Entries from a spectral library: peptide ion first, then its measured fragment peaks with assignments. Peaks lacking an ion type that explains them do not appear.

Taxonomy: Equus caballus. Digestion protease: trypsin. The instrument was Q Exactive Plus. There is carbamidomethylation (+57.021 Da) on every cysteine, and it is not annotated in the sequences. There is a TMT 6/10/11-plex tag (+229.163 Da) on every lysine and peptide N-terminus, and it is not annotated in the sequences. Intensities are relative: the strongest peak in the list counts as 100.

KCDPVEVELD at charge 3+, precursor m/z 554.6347
102.055 <24.0> immonium E
133.043 <22.6> immonium C(cam)
134.045 <12.1> y1
230.170 <100.0> intact tag
247.129 <8.7> y2
431.746 <58.9> b3 2+
480.272 <8.6> b4 2+
529.806 <12.3> b5 2+
594.327 <49.1> b6 2+
643.862 <10.8> b7 2+
708.381 <15.2> b8 2+
Match confidence: confident, 99%

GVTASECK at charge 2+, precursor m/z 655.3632
102.056 <3.0> immonium E
230.170 <100.0> intact tag
259.196 <3.0> a1
287.191 <11.8> b1
358.264 <7.7> a2
376.275 <23.4> y1
386.258 <9.5> b2
487.308 <7.6> b3
503.266 <7.0> y7-H2O 2+
536.306 <8.7> y2
558.344 <5.5> b4
645.370 <6.2> b5
646.362 <7.5> precursor-H2O 2+
665.348 <3.3> y3
752.380 <7.0> y4
774.412 <5.7> b6
823.417 <4.8> y5
924.467 <9.4> y6
Match confidence: confident, 99%

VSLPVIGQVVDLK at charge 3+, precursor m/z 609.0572
101.071 <10.0> immonium Q
169.133 <4.4> PV-CO internal
171.113 <9.1> IG internal
186.087 <25.6> GQ internal
197.128 <3.0> PV internal
200.139 <3.1> QV-CO internal
215.102 <2.4> VD internal
228.134 <2.2> QV internal
230.170 <25.1> intact tag
285.155 <4.5> GQV internal
299.171 <11.3> IGQ internal
301.243 <5.2> a1
314.169 <2.2> VVD internal
329.238 <8.2> b1
376.275 <43.5> y1
416.269 <15.4> b2
489.359 <50.1> y2
495.290 <1.9> PVIGQ internal
501.359 <8.3> a3
511.342 <4.1> b3-H2O
529.353 <68.4> b3
603.384 <3.0> precursor-NH3 3+
604.385 <47.2> y3
626.404 <10.3> b4
697.479 <12.3> a5
703.453 <51.3> y4
725.474 <100.0> b5
802.521 <12.6> y5
810.558 <3.4> a6
838.558 <13.4> b6
895.578 <11.6> b7
1023.636 <9.1> b8
Match confidence: confident, 99%

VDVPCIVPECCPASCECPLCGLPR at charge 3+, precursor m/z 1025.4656
133.043 <22.6> immonium C(cam)
175.118 <19.2> y1
230.170 <100.0> intact tag
272.173 <44.6> y2
329.237 <22.8> b1
371.175 <12.0> PCI internal
387.131 <27.9> PEC internal
442.273 <18.0> y4
444.265 <74.1> b2
543.334 <78.4> b3
547.165 <16.4> PECC internal
602.302 <14.1> y5
800.417 <61.6> b5
812.434 <32.3> y7
913.499 <50.3> b6
1012.578 <68.5> b7
1516.684 <42.6> y13
Match confidence: confident, 99%

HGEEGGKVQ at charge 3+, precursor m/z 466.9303
101.072 <9.3> immonium Q
102.055 <21.7> immonium E
110.071 <73.7> immonium H
147.076 <22.0> y1
184.118 <14.6> b1 2+
212.630 <5.5> b2 2+
230.170 <100.0> intact tag
277.151 <21.8> b3 2+
332.669 <6.1> b4-H2O 2+
367.228 <11.9> b1
370.180 <9.3> b5 2+
424.247 <4.7> b2
472.305 <9.6> GGK internal
553.289 <12.4> b3
577.322 <20.2> b7 2+
717.448 <5.5> y5
Match confidence: confident, 99%